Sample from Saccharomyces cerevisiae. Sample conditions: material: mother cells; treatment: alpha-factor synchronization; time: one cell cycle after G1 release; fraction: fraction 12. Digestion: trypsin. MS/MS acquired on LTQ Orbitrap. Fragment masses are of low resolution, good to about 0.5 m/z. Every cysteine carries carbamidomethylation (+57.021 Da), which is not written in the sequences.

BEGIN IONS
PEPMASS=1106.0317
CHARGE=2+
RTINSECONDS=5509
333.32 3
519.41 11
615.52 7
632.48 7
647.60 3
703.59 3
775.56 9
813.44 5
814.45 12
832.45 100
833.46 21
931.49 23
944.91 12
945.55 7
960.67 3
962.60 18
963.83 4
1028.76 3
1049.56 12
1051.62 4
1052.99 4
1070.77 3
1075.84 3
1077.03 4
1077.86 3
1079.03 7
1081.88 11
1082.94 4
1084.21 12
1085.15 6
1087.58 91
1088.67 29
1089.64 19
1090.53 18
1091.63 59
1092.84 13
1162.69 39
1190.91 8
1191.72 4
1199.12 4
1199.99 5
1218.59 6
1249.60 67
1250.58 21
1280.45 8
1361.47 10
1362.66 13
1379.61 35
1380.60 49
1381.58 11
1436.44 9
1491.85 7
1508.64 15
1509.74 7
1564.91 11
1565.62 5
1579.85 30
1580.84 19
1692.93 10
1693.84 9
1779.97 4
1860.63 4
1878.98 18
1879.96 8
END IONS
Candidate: GSFINIAQMSACVGQQSVEGK (prob. 0.99)
Precursor mass error: +1.3 ppm | Matched intensity: 68% | Backbone bonds with an ion: 13 of 20 | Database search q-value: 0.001 | Organism: Saccharomyces cerevisiae | Precursor neutral mass: 2210.049 Da
Ion assignments: y8 832.45, y12 1249.60, y10 1091.63, y13 1380.60, y11 1162.69, b13 1379.61, y15 1579.85, y9 931.49, y8 M+1 833.46, y12 M+1 1250.58, y15 M+1 1580.84, b18 1878.98, b9 962.60, y14 1508.64, b13-NH3 or y13-H2O 1362.66, b10 1049.56, b8-NH3 or y8-H2O 814.45, y5 or b5 519.41, y13 M+1 1381.58, b15 1564.91, y16 or b16 1692.93, y7 775.56, b18 M+1 1879.96, b12 1280.45, b6 632.48, b6-NH3 615.52, y14 M+1 1509.74, y14-NH3 1491.85, b9-NH3 945.55, b8-H2O 813.44, b17 1779.97, y3 333.32, y6 647.60, y18²⁺ 960.67, b7 703.59